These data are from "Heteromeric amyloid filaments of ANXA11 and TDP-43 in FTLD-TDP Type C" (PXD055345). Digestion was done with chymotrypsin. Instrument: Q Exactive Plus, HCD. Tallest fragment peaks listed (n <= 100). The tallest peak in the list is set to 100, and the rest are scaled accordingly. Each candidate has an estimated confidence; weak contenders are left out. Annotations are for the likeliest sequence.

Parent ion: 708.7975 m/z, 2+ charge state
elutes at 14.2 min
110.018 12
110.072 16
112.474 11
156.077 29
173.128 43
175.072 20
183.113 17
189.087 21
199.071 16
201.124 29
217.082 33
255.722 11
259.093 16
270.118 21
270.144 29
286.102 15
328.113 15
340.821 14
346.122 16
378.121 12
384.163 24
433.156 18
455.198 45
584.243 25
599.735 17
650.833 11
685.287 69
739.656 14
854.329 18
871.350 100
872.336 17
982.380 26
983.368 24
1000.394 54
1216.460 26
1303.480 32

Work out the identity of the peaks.
y1 +H	156.077
y2 +N	270.118
y3 +N	384.163
y4 +A	455.198
y5 +E	584.243
y6 +T	685.287
y8 +GE	871.350
y9 +E	1000.394
y11 +SE	1216.460
y12 +S	1303.480
b2 +IS	201.124
y8-NH3	854.329
y9-H2O	982.380
y9-NH3	983.368
y11-H2O^2	599.735
b2-H2O	183.113
b3-H2O	270.144
a2	173.128
int SS	175.072
int SE-CO	189.087
int SE-H2O	199.071
int SE	217.082
int EE	259.093
int SEE-H2O	328.113
int SEE	346.122
int SSEE	433.156
immonium H	110.072

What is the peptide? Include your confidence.
ISSEEGETEANNH [99%]

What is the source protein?
SUMO-activating enzyme subunit 2 (UBA2, Q9UBT2), residues 491 to 503.

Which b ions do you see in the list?
b2.

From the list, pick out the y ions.
y1, y2, y3, y4, y5, y6, y8, y9, y11 and y12.